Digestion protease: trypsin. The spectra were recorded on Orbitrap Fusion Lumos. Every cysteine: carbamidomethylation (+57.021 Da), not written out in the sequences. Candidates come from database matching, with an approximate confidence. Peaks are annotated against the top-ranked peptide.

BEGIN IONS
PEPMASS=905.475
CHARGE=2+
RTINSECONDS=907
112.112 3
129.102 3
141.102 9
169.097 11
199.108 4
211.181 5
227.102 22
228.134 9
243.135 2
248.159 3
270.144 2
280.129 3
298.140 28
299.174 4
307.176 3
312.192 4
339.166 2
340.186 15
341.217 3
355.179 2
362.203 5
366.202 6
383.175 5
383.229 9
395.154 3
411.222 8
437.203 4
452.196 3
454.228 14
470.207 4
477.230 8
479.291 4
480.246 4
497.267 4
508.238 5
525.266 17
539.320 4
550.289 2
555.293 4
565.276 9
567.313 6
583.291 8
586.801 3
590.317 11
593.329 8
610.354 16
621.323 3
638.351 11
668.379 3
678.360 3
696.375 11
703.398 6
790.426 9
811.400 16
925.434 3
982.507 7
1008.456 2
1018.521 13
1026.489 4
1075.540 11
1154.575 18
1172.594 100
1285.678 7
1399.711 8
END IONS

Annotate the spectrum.
1172.594 (y11), 298.140 (b3), 227.102 (internal-PE), 1154.575 (y11-18), 525.266 (b5), 610.354 (a6), 340.186 (internal-PEI), 454.228 (internal-PEIN), 1018.521 (y9), 638.351 (b6), 169.097 (b2), 590.317 (y5), 1075.540 (y10), 790.426 (y7), 228.134 (internal-IN), 383.229 (a4), 141.102 (a2), 1399.711 (y13), 583.291 (internal-PGPMSL), 477.230 (y4), 411.222 (b4), 1285.678 (y12), 703.398 (y6), 567.313 (internal-PEINL), 362.203 (y3), 508.238 (b5-17), 383.175 (internal-PGPM), 199.108 (internal-PE-28), 497.267 (a5), 470.207 (internal-PGPMS), 341.217 (internal-INL), 621.323 (b6-17), 280.129 (b3-18), 586.801 (y11^2+), 129.102 (y1-18), 248.159 (y2), 243.135 (internal-EI), 270.144 (a3)

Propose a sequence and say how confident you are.
1. APEINLPGPMSLIDNTK [99%]

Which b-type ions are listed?
b2, b3, b4, b5 and b6.

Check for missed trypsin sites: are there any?
No site was missed.

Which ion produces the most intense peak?
mz=1172.594; ion=y11; description=the last 11 residues (PGPMSLIDNTK), charge 1+